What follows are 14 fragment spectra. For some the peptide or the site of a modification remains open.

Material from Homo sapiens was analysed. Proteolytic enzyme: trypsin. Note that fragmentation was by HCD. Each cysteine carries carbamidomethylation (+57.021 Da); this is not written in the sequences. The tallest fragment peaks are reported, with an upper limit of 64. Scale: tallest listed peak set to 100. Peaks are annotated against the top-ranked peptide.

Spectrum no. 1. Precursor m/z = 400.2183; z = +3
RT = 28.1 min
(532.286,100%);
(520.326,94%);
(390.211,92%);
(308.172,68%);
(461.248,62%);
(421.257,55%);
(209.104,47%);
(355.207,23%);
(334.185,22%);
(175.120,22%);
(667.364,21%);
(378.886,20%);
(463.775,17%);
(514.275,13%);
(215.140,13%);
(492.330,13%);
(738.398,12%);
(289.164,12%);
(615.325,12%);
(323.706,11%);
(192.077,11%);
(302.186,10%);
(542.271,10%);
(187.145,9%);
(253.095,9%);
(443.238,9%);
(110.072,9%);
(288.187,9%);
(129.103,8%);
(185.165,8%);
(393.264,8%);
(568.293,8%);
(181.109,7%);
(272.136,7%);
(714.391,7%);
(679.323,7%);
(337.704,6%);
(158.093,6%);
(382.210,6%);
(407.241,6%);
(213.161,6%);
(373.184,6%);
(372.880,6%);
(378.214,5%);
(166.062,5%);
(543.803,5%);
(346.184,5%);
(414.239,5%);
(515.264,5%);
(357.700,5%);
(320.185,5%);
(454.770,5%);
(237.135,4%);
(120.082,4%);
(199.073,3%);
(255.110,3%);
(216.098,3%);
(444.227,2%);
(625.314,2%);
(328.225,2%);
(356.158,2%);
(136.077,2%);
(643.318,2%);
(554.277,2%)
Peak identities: [(110.072, "immonium H"), (158.093, "y1-NH3+"), (175.120, "y1+"), (181.109, "a2+"), (185.165, "VI-CO internal"), (209.104, "b2+"), (213.161, "VI internal"), (216.098, "TN internal"), (237.135, "HV internal"), (272.136, "y2-NH3+"), (289.164, "y2+"), (308.172, "b3+"), (334.185, "b6++"), (373.184, "y3-NH3+"), (378.886, "precursor-CH4SO+++"), (390.211, "y3+"), (393.264, "a4+"), (421.257, "b4+"), (443.238, "y4-H2O+"), (461.248, "y4+"), (492.330, "a5+"), (514.275, "y5-H2O+"), (515.264, "y5-NH3+"), (520.326, "b5+"), (532.286, "y5+"), (615.325, "y6-CH4SO+"), (667.364, "b6+"), (679.323, "y6+"), (714.391, "y7-CH4SO+"), (738.398, "b7+")]
Proposed sequence: AHVIVM[+15.9949]AATNR
Conf.: 0.99
Calculated mass: 1197.6288 Da
Matched intensity: 77%

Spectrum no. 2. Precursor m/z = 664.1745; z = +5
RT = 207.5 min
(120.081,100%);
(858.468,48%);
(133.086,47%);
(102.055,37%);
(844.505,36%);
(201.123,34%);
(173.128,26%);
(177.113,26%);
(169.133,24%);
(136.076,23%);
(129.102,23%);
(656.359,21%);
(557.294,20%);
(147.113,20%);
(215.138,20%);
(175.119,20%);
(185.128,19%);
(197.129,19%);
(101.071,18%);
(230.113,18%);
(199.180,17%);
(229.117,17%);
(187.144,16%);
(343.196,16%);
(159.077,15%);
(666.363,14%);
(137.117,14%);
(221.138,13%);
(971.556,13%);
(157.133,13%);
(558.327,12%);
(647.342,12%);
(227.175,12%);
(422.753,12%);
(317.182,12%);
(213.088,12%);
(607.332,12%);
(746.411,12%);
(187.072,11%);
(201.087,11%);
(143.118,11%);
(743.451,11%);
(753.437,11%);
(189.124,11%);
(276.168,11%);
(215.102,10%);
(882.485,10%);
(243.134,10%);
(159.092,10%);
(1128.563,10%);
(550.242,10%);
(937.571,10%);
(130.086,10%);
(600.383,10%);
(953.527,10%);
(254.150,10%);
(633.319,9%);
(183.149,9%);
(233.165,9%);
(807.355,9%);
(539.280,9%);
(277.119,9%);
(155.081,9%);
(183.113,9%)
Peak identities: [(102.055, "immonium E"), (129.102, "y1-H2O+"), (130.086, "y1-NH3+"), (147.113, "y1+"), (159.077, "b2+"), (230.113, "b3+"), (254.150, "PVG internal"), (343.196, "b4+"), (539.280, "b6-H2O+"), (557.294, "b6+"), (558.327, "y6+"), (607.332, "y13++"), (656.359, "b7+"), (743.451, "y8+"), (858.468, "y9+"), (953.527, "y10-H2O+"), (971.556, "y10+")]
Proposed sequence: TGAIVDVPVGEELLGRVVDALGNAIDGKGPIGSK
Conf.: 0.90
Calculated mass: 3315.8038 Da
Matched intensity: 28%

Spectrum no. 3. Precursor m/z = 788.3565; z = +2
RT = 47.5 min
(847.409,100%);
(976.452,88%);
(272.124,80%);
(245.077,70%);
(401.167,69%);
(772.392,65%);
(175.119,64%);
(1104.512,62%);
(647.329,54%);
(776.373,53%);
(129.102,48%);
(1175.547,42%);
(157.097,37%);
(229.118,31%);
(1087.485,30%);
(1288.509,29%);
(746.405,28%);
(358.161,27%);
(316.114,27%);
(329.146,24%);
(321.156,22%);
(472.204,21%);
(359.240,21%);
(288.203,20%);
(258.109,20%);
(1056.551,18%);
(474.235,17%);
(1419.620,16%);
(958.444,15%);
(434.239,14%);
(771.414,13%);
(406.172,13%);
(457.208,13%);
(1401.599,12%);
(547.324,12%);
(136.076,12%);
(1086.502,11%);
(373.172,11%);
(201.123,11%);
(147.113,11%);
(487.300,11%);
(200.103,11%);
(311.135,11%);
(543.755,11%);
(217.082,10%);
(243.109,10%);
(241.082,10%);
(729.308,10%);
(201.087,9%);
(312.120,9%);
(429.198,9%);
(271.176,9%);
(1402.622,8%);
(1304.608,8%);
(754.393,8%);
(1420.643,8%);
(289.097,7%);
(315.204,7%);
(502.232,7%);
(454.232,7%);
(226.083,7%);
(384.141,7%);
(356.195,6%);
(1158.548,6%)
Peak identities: [(129.102, "a1+"), (157.097, "b1+"), (175.119, "y1+"), (200.103, "AQ internal"), (201.087, "EA internal"), (217.082, "DE-CO internal"), (245.077, "DE internal"), (258.109, "QE internal"), (271.176, "y2-NH3+"), (272.124, "b2+"), (288.203, "y2+"), (289.097, "CQ internal"), (311.135, "EAQ-H2O internal"), (316.114, "DEA internal"), (329.146, "EAQ internal"), (359.240, "y3+"), (373.172, "a3+"), (401.167, "b3+"), (472.204, "b4+"), (487.300, "y4+"), (543.755, "y9-H2O++"), (647.329, "y5+"), (729.308, "b6+"), (776.373, "y6+"), (847.409, "y7+"), (958.444, "y8-H2O+"), (976.452, "y8+"), (1086.502, "y9-H2O+"), (1087.485, "y9-NH3+"), (1104.512, "y9+"), (1175.547, "y10+"), (1288.509, "b11+"), (1401.599, "b12+"), (1419.620, "y12+")]
Proposed sequence: [+43.0058]-LDEAQEAECQALR
Conf.: 0.99
Calculated mass: 1574.6995 Da
Matched intensity: 72%

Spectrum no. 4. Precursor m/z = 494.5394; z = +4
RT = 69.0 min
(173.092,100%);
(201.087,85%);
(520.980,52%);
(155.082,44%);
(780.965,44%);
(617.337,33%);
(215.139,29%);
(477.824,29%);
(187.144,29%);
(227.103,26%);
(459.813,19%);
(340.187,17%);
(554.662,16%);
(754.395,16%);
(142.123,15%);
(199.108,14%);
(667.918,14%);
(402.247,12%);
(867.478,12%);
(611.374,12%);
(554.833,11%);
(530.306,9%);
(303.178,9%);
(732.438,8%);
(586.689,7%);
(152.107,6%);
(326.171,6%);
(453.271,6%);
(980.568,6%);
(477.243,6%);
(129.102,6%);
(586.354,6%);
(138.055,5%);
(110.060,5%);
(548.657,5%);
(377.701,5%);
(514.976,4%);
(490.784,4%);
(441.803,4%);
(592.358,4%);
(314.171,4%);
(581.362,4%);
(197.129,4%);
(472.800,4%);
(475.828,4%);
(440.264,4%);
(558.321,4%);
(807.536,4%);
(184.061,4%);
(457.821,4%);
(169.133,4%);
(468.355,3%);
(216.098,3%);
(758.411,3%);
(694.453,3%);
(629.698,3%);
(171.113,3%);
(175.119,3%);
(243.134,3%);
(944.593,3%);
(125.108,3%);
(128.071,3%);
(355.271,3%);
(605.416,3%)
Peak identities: [(171.113, "VA internal"), (173.092, "a2+"), (175.119, "y1+"), (187.144, "LT-CO internal"), (197.129, "LT-H2O internal"), (199.108, "TP internal"), (201.087, "b2+"), (215.139, "LT internal"), (216.098, "SQ internal"), (227.103, "PE internal"), (243.134, "EL internal"), (303.178, "y3+"), (314.171, "b3+"), (340.187, "PEL internal"), (355.271, "LLK internal"), (377.701, "y7++"), (402.247, "y4+"), (453.271, "PELL internal"), (468.355, "LLKI internal"), (490.784, "y9++"), (520.980, "y14+++"), (530.306, "y5+"), (554.662, "y15+++"), (554.833, "b10++"), (558.321, "b15+++"), (581.362, "PELLK internal"), (592.358, "y16+++"), (611.374, "b11++"), (617.337, "y6+"), (667.918, "y12++"), (694.453, "PELLKI internal"), (732.438, "y13++"), (754.395, "b7+"), (780.965, "y14++"), (867.478, "b8+"), (980.568, "y9+")]
Proposed sequence: AELTPELLKILHSQVAGR
Conf.: 0.99
Calculated mass: 1974.1262 Da
Matched intensity: 74%

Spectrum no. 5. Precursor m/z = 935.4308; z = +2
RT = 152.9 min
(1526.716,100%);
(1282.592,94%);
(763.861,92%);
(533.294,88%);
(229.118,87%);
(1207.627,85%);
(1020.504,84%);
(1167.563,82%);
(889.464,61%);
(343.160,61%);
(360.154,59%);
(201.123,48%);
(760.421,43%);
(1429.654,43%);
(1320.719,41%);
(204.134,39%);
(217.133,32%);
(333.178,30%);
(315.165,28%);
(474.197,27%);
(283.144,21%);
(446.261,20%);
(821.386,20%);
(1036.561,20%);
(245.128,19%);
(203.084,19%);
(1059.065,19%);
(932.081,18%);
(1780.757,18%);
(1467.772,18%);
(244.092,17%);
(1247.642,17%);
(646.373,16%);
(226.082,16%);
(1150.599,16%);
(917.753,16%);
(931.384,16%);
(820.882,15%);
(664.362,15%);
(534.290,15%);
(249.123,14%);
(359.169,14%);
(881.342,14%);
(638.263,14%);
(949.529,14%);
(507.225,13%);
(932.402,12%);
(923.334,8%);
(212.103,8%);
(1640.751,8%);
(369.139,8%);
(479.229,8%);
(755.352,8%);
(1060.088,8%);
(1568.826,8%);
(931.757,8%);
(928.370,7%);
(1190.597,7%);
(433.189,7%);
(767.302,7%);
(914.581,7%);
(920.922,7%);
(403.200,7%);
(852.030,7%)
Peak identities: [(201.123, "a2+"), (204.134, "y2+"), (212.103, "NP internal"), (217.133, "PF-CO internal"), (226.082, "EN-H2O internal"), (229.118, "b2+"), (244.092, "EN internal"), (245.128, "PF internal"), (315.165, "a3+"), (333.178, "y3+"), (343.160, "b3+"), (359.169, "NPF internal"), (360.154, "PFD internal"), (446.261, "y4+"), (474.197, "NPFD internal"), (507.225, "PFDF internal"), (533.294, "y5+"), (638.263, "PFDFM internal"), (646.373, "y6+"), (755.352, "y13-NH3++"), (760.421, "y7+"), (763.861, "y13++"), (767.302, "PFDFME internal"), (820.882, "y14++"), (821.386, "y14++ isotope"), (889.464, "y8+"), (1020.504, "y9+"), (1167.563, "y10+"), (1282.592, "y11+"), (1429.654, "y12+"), (1526.716, "y13+"), (1640.751, "y14+")]
Proposed sequence: VENPFDFMENISLEGK at M+1
Conf.: 0.90
Calculated mass: 1867.8662 Da
Matched intensity: 72%

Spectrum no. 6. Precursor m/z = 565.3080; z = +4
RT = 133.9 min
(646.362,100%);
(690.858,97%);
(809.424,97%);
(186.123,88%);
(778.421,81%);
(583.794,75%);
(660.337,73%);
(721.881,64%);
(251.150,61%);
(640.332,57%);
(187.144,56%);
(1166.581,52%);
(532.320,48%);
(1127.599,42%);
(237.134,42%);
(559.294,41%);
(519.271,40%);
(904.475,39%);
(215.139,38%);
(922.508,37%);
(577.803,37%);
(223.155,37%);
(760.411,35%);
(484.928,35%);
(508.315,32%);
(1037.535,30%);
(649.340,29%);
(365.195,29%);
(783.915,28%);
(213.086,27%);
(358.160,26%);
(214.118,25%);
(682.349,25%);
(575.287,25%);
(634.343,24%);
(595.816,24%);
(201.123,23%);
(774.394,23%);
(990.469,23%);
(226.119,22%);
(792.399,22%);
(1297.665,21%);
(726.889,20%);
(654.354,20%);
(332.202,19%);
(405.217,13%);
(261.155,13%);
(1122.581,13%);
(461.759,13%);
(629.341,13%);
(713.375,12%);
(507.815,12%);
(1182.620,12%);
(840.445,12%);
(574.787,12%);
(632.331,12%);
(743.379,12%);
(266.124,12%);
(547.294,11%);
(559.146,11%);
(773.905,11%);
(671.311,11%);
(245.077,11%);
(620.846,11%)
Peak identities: [(186.123, "a2+"), (187.144, "TL-CO internal"), (201.123, "LS internal"), (214.118, "b2+"), (215.139, "TL internal"), (237.134, "VH internal"), (245.077, "ED internal"), (266.124, "HQ internal"), (358.160, "LED internal"), (365.195, "VHQ internal"), (405.217, "y7++"), (461.759, "y8++"), (519.271, "y9++"), (532.320, "y5+"), (574.787, "y10-H2O++"), (575.287, "y10-NH3++"), (583.794, "y10++"), (629.341, "y6-NH3+"), (640.332, "y11++"), (646.362, "y6+"), (682.349, "y12-NH3++"), (690.858, "y12++"), (760.411, "b7-H2O+"), (778.421, "b7+"), (783.915, "y14++"), (792.399, "y7-NH3+"), (809.424, "y7+"), (840.445, "y15++"), (904.475, "y16++"), (922.508, "y8+"), (1037.535, "y9+"), (1166.581, "y10+")]
Proposed sequence: NVVHQLSVTLEDLYNGATRK at M+1
Conf.: 0.90
Calculated mass: 2256.1862 Da
Matched intensity: 62%

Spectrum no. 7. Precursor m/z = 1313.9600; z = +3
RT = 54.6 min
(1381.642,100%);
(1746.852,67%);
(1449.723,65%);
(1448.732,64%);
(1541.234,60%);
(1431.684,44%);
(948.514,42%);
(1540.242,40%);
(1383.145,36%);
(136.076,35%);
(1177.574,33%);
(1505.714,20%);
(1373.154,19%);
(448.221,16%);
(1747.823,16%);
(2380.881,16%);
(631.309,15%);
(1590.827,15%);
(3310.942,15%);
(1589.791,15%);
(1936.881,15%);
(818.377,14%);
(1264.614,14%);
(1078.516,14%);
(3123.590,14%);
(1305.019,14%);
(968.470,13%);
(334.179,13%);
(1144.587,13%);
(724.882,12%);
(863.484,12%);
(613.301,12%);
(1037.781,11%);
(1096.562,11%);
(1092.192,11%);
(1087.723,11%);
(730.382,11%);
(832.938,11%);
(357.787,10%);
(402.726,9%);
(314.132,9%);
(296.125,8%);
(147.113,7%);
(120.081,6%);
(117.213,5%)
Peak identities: [(120.081, "immonium F"), (136.076, "immonium Y"), (147.113, "y1+"), (334.179, "b3+"), (448.221, "b4+"), (631.309, "PDTVAF internal"), (948.514, "y7+"), (968.470, "y16++"), (1078.516, "b10+"), (1177.574, "b11+"), (1264.614, "y10+"), (1373.154, "y24-NH3++"), (1381.642, "y24++"), (1431.684, "y12-NH3+"), (1448.732, "y12+"), (1540.242, "y27++"), (1589.791, "y28++")]
Proposed sequence: IGYNPDTVAFVPISGWNGDNMLEPSANMPWFKGWK at M+1
Conf.: 0.80
Alternative assignments: IGYNPDTVAFVPISGWN[+0.9840]GDNMLEPSANMPWFKGWK (confidence 0.10)

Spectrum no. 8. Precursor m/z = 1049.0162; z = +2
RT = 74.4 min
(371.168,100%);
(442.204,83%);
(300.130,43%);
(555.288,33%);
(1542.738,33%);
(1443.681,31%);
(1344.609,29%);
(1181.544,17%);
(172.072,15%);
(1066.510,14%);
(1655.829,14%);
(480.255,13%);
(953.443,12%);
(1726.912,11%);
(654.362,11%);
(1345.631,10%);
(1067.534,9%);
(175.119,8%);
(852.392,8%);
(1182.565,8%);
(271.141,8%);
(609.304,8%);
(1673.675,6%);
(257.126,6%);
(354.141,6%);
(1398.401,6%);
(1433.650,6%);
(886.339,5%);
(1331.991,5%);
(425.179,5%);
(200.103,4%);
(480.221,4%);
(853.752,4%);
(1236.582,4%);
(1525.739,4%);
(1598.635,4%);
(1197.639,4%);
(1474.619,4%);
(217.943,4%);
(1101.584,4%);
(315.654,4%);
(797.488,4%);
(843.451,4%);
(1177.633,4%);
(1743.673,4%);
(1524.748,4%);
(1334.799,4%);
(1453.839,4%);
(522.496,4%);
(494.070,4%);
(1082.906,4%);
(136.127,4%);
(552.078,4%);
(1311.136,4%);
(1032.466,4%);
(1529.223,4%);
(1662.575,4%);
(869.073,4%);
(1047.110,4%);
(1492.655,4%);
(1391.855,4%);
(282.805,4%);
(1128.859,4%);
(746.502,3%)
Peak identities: [(172.072, "b2+"), (175.119, "y1+"), (200.103, "AQ internal"), (271.141, "AQA internal"), (300.130, "b3+"), (354.141, "b4-NH3+"), (371.168, "b4+"), (425.179, "b5-NH3+"), (442.204, "b5+"), (480.255, "y4+"), (555.288, "b6+"), (609.304, "y5+"), (654.362, "b7+"), (852.392, "y7+"), (953.443, "y8+"), (1066.510, "y9+"), (1181.544, "y10+"), (1344.609, "y11+"), (1443.681, "y12+"), (1524.748, "y13-H2O+"), (1525.739, "y13-H2O+ isotope"), (1542.738, "y13+"), (1655.829, "y14+")]
Proposed sequence: [+43.0058]-GAQAAIVVYDITNEESFAR
Conf.: 0.99
Calculated mass: 2096.0174 Da
Matched intensity: 73%

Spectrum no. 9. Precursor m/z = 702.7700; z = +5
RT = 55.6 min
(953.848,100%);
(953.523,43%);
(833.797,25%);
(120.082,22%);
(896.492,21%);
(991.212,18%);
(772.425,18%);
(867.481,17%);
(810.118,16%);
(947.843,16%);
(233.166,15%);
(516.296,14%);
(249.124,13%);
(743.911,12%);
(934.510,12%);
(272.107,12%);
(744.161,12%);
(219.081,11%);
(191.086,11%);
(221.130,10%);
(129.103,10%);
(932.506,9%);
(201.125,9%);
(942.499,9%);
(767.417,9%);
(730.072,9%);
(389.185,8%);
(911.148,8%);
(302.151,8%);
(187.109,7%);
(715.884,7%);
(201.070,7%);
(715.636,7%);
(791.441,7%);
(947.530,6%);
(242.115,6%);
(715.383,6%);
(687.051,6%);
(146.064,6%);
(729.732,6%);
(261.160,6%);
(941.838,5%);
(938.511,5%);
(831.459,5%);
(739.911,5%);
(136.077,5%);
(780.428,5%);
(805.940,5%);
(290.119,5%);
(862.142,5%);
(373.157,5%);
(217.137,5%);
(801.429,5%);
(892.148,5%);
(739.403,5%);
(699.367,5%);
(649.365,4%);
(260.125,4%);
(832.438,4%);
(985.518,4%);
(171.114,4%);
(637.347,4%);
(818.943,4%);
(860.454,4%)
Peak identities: [(120.082, "immonium F"), (129.103, "y1-H2O+"), (191.086, "a2+"), (201.070, "b2-H2O+"), (219.081, "b2+"), (242.115, "SAT-H2O internal"), (260.125, "SAT internal"), (272.107, "b3-H2O+"), (290.119, "b3+"), (373.157, "b4-H2O+"), (729.732, "y17+++"), (730.072, "y17+++ isotope"), (772.425, "y18+++"), (791.441, "y6-NH3+"), (810.118, "y19+++"), (833.797, "y20+++"), (867.481, "y21+++"), (896.492, "y22+++"), (934.510, "y23+++"), (953.523, "y24+++"), (991.212, "y25+++")]
Proposed sequence: MSATFIGNSTAIQELFKRISEQFTAMFRRK at M+1
Conf.: 0.40
Alternative assignments: MSATFIGN[+0.9840]STAIQELFKRISEQFTAMFRRK (confidence 0.25); MSATFIGNSTAIQ[+0.9840]ELFKRISEQFTAMFRRK (confidence 0.15); MSATFIGNSTAIQELFKRISEQ[+0.9840]FTAMFRRK (confidence 0.15)

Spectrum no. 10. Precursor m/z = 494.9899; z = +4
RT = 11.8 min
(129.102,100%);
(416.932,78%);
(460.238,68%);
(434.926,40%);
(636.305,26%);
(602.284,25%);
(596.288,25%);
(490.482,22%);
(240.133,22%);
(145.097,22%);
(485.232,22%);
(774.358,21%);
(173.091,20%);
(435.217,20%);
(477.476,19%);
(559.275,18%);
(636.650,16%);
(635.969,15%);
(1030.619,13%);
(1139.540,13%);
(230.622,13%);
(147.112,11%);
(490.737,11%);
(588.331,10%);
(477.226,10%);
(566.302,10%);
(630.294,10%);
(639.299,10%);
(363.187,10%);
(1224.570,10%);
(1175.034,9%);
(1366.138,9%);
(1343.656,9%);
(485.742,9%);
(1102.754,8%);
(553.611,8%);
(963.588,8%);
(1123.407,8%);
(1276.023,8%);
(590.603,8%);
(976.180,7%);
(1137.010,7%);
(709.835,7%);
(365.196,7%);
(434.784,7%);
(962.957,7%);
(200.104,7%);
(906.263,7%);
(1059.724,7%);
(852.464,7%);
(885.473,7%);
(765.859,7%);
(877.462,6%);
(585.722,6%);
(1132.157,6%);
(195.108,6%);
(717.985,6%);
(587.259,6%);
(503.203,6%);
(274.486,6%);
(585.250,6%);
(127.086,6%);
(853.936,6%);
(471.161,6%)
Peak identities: [(129.102, "y1-H2O+"), (145.097, "a2+"), (147.112, "y1+"), (173.091, "b2+"), (230.622, "y4++"), (363.187, "y3+"), (435.217, "y12+++"), (460.238, "y4+"), (477.226, "y17++++"), (477.476, "y17++++ isotope"), (490.482, "precursor-H2O++++"), (490.737, "precursor-NH3++++"), (559.275, "b5+"), (566.302, "y10++"), (588.331, "y5+"), (602.284, "y16+++"), (635.969, "y17+++"), (636.305, "y17+++ isotope"), (709.835, "y13++"), (774.358, "y14++")]
Proposed sequence: ATEKEN[+0.9840]GDKSEAQKPSEK
Conf.: 0.98
Calculated mass: 1975.9334 Da
Matched intensity: 48%

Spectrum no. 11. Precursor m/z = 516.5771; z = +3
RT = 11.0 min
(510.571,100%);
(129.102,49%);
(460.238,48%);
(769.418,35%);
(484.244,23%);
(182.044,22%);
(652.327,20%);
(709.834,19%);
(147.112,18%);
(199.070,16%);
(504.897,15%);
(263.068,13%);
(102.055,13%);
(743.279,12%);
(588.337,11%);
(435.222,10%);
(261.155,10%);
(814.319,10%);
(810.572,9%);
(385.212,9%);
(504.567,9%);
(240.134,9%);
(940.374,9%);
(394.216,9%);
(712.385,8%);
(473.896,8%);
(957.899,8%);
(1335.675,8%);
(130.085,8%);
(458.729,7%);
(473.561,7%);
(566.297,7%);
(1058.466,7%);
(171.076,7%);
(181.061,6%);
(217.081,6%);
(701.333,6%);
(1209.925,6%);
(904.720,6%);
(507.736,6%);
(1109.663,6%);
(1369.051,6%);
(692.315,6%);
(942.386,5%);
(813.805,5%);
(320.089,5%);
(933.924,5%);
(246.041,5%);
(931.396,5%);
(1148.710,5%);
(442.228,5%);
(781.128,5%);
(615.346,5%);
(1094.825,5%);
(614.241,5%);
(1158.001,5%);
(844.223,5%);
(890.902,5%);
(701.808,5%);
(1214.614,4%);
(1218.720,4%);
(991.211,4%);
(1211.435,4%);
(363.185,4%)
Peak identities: [(102.055, "a1+"), (129.102, "y1-H2O+"), (130.085, "y1-NH3+"), (147.112, "y1+"), (217.081, "a2+"), (363.185, "y3+"), (385.212, "y7-H2O++"), (394.216, "y7++"), (442.228, "y4-H2O+"), (458.729, "y8++"), (460.238, "y4+"), (473.561, "y13+++"), (473.896, "y13+++ isotope"), (510.571, "precursor-H2O+++"), (566.297, "y10++"), (588.337, "y5+"), (614.241, "b6-H2O+"), (652.327, "y12++"), (701.333, "y13-NH3++"), (709.834, "y13++"), (743.279, "b7-H2O+"), (769.418, "y7-H2O+"), (814.319, "b8-H2O+"), (942.386, "b9-H2O+")]
Proposed sequence: EN[+0.9840]GDKSEAQKPSEK
Conf.: 0.99
Calculated mass: 1546.7111 Da
Matched intensity: 58%

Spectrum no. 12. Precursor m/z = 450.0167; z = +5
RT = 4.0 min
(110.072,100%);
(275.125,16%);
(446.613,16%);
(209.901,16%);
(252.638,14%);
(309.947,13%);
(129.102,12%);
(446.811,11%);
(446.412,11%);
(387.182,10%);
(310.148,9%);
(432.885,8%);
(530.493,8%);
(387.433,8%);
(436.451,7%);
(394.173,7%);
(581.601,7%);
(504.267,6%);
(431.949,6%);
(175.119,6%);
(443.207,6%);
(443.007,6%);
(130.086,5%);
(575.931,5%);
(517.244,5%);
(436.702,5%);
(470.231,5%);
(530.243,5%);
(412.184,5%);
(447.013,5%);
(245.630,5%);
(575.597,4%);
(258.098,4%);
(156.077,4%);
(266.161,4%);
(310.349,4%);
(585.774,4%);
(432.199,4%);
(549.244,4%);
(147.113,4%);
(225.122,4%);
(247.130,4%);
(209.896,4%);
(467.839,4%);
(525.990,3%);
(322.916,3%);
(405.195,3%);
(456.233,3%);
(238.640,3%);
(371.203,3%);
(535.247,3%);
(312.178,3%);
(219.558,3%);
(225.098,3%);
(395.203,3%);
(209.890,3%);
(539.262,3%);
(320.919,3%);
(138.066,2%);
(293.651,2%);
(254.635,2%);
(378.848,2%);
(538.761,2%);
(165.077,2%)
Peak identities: [(110.072, "immonium H"), (129.102, "y1-H2O+"), (130.086, "y1-NH3+"), (147.113, "y1+"), (225.098, "HS internal"), (245.630, "y4-H2O++"), (247.130, "HH-CO internal"), (252.638, "b4++"), (254.635, "y4++"), (266.161, "b2+"), (275.125, "HH internal"), (371.203, "y3+"), (405.195, "b10+++"), (412.184, "HHH internal"), (446.412, "precursor-H2O^5"), (446.613, "precursor-NH3^5"), (446.811, "precursor-NH3^5 isotope"), (447.013, "precursor-NH3^5 2nd isotope"), (470.231, "b8++"), (504.267, "b4+"), (517.244, "y8++"), (530.243, "b9-NH3++"), (538.761, "b9++"), (539.262, "b9++ isotope"), (549.244, "y13+++"), (581.601, "y14+++"), (585.774, "y9++")]
Proposed sequence: HKTHPSNHHHHHNHHSHK
Conf.: 0.99
Calculated mass: 2245.0400 Da
Matched intensity: 58%

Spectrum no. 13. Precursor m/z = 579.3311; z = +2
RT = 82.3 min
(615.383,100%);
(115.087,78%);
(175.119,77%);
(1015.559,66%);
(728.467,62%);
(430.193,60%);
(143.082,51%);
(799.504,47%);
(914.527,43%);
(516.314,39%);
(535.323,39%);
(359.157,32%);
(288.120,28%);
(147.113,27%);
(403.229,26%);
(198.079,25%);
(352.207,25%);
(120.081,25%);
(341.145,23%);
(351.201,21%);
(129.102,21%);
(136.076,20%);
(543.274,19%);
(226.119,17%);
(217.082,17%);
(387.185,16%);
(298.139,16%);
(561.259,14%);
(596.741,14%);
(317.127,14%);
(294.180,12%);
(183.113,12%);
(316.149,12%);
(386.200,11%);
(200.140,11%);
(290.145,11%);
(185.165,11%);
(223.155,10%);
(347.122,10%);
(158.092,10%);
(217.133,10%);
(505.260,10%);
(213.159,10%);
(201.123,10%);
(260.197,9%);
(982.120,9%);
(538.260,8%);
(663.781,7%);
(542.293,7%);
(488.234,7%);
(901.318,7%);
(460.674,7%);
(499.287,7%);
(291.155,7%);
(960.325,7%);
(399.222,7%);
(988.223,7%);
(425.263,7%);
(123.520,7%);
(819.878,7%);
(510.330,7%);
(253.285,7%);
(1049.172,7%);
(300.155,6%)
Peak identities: [(115.087, "a1+"), (143.082, "b1+"), (158.092, "y1-NH3+"), (175.119, "y1+"), (185.165, "IV-CO internal"), (213.159, "IV internal"), (217.082, "TD internal"), (226.119, "b2-H2O+"), (288.120, "TDA internal"), (290.145, "y2+"), (300.155, "DAI internal"), (341.145, "b3-H2O+"), (359.157, "b3+"), (386.200, "y3-NH3+"), (399.222, "DAIV internal"), (403.229, "y3+"), (430.193, "b4+"), (499.287, "y4-NH3+"), (516.314, "y4+"), (543.274, "b5+"), (615.383, "y5+"), (728.467, "y6+"), (799.504, "y7+"), (914.527, "y8+")]
Proposed sequence: [+43.0058]-VTDAIVLLDR
Conf.: 0.99
Calculated mass: 1156.6452 Da
Matched intensity: 58%

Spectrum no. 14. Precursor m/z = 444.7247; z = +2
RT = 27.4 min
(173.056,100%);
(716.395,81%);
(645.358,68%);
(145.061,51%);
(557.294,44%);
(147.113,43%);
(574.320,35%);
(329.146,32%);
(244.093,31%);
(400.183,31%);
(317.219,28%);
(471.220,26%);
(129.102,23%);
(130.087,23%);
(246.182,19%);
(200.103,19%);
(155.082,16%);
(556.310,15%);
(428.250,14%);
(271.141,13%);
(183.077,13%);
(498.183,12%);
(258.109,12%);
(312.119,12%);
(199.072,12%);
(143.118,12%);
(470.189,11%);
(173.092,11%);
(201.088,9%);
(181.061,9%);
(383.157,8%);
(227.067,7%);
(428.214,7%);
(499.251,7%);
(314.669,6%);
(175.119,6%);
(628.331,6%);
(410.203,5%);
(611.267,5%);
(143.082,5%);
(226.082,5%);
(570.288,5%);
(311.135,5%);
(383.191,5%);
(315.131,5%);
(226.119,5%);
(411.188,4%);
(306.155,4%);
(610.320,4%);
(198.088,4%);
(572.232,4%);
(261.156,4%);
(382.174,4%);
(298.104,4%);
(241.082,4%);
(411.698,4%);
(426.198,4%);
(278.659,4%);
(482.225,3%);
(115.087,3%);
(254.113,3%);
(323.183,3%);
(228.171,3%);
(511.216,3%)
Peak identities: [(115.087, "AA-CO internal"), (129.102, "y1-H2O+"), (130.087, "y1-NH3+"), (143.082, "AA internal"), (145.061, "a1+"), (147.113, "y1+"), (173.056, "b1+"), (173.092, "EA-CO internal"), (183.077, "EA-H2O internal"), (200.103, "AQ internal"), (201.088, "EA internal"), (226.082, "b2-H2O+"), (228.171, "y2-H2O+"), (244.093, "b2+"), (246.182, "y2+"), (258.109, "QE internal"), (271.141, "AAQ internal"), (278.659, "y5-H2O++"), (311.135, "AQE-H2O internal"), (314.669, "y6-NH3++"), (315.131, "b3+"), (317.219, "y3+"), (323.183, "y6++"), (329.146, "AQE internal"), (400.183, "AAQE internal"), (428.214, "QEAV internal"), (428.250, "y4-H2O+"), (556.310, "y5-H2O+"), (557.294, "y5-NH3+"), (572.232, "b5+"), (574.320, "y5+"), (628.331, "y6-NH3+"), (645.358, "y6+"), (716.395, "y7+")]
Proposed sequence: [+43.0058]-EAAQEAVK
Conf.: 0.99
Calculated mass: 887.4349 Da
Matched intensity: 78%